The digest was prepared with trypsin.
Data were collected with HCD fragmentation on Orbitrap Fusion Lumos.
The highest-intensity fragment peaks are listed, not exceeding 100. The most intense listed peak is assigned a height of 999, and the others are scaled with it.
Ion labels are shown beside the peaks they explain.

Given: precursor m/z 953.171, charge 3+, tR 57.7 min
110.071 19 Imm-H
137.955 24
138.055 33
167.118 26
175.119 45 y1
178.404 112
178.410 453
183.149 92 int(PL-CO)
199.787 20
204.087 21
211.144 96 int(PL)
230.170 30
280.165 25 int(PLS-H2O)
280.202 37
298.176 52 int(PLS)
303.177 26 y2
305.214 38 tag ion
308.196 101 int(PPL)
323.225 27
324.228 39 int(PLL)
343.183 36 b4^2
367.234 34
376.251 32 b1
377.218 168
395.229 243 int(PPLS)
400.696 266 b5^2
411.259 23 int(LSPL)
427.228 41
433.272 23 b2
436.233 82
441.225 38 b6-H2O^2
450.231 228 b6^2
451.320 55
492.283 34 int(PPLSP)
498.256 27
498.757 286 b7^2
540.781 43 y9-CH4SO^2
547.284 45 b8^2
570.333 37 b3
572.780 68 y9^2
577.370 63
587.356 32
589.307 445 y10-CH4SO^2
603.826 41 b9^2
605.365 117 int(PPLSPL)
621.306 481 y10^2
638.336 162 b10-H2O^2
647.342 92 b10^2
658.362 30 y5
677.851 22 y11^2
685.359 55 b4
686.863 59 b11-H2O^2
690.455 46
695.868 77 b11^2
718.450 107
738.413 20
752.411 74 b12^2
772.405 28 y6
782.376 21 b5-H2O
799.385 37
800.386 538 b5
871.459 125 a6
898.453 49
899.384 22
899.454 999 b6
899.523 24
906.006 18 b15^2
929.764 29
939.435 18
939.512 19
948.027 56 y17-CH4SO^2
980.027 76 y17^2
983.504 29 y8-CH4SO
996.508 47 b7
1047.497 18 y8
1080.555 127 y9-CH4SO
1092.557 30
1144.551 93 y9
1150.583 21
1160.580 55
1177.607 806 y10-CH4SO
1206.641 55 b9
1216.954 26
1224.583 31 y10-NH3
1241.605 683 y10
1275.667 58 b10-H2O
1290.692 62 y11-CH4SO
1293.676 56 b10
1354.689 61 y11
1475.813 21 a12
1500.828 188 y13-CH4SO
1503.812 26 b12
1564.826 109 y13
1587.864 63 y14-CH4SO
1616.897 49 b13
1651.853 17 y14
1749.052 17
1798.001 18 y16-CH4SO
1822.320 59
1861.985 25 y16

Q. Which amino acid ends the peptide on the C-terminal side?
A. R, that is, arginine.

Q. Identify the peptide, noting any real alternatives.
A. (tmtpro)-AGHDDVPPLSPLLPPM(ox)QNNQIQR [99%]

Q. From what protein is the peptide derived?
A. Suppressor of cytokine signaling 6 (SOCS6, O14544), residues 302 to 324.

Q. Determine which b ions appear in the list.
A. b1, b2, b3, b4, b5, b6, b7, b8, b9, b10, b11, b12, b13 and b15.